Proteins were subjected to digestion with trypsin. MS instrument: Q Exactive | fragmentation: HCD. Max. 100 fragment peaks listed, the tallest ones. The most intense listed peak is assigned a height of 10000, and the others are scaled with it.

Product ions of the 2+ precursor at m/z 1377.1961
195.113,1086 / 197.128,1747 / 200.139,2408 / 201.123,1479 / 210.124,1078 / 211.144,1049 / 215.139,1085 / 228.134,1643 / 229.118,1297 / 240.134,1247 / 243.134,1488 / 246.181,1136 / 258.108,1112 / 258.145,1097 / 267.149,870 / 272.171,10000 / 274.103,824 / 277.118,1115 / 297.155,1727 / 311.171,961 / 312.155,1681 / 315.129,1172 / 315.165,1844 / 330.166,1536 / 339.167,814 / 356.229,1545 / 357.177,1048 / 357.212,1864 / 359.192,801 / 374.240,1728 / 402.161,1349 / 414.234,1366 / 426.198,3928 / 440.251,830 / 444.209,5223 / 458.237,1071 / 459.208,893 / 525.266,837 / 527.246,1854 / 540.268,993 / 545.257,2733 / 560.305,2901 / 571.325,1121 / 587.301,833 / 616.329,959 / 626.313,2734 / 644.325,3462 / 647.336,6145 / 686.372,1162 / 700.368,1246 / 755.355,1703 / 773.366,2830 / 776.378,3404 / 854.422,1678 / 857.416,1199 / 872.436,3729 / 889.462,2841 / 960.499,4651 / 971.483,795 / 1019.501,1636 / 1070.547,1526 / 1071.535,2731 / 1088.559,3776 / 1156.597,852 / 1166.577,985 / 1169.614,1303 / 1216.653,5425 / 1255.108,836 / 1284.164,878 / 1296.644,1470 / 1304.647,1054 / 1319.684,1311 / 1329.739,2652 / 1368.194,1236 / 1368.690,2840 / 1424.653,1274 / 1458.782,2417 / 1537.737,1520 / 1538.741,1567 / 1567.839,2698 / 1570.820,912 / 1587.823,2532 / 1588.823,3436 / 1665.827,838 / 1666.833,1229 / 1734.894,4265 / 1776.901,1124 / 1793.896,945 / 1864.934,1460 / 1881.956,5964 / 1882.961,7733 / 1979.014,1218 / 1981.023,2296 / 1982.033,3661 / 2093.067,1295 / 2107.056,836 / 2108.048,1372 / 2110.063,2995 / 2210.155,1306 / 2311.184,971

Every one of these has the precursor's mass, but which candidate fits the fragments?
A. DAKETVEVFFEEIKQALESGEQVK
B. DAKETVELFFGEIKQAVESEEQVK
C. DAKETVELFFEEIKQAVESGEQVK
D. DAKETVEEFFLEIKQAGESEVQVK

Option: A; peptide: DAKETVEVFFEEIKQALESGEQVK. Count of matched b and y ions: 32 for A, 11 for B, 15 for C and 12 for D.

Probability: 99%
Peak annotations: {"200.139": "AK internal", "201.123": "TV internal", "215.139": "EI-CO internal", "228.134": "QV internal", "229.118": "VE internal", "240.134": "KE-H2O internal", "243.134": "EI internal", "246.181": "y2", "258.108": "EQ internal", "258.145": "KE internal", "274.103": "ESG internal", "277.118": "FE internal", "297.155": "b3-H2O", "312.155": "ETV-H2O internal", "315.129": "GEQ internal", "315.165": "b3", "330.166": "ETV internal", "339.167": "EQV-H2O internal", "356.229": "y3-H2O", "357.177": "EQV internal", "357.212": "y3-NH3", "359.192": "KET internal", "374.240": "y3", "402.161": "SGEQ internal", "426.198": "b4-H2O", "444.209": "b4", "459.208": "ETVE internal", "527.246": "b5-H2O", "545.257": "b5", "560.305": "y5", "616.329": "a6", "626.313": "b6-H2O", "644.325": "b6", "647.336": "y6", "755.355": "b7-H2O", "773.366": "b7", "776.378": "y7", "854.422": "b8-H2O", "872.436": "b8", "889.462": "y8", "960.499": "y9", "1019.501": "b9", "1070.547": "y10-H2O", "1071.535": "y10-NH3", "1088.559": "y10", "1166.577": "b10", "1216.653": "y11", "1284.164": "y22^2", "1319.684": "y23^2", "1329.739": "y12", "1368.194": "prec-H2O^2", "1368.690": "prec-NH3^2", "1424.653": "b12", "1458.782": "y13", "1537.737": "b13", "1538.741": "b13 iso1", "1587.823": "y14", "1588.823": "y14 iso1", "1665.827": "b14", "1666.833": "b14 iso1", "1734.894": "y15", "1793.896": "b15", "1864.934": "b16", "1881.956": "y16", "1882.961": "y16 iso1", "1981.023": "y17", "1982.033": "y17 iso1", "2107.056": "b18", "2108.048": "b18 iso1", "2110.063": "y18"}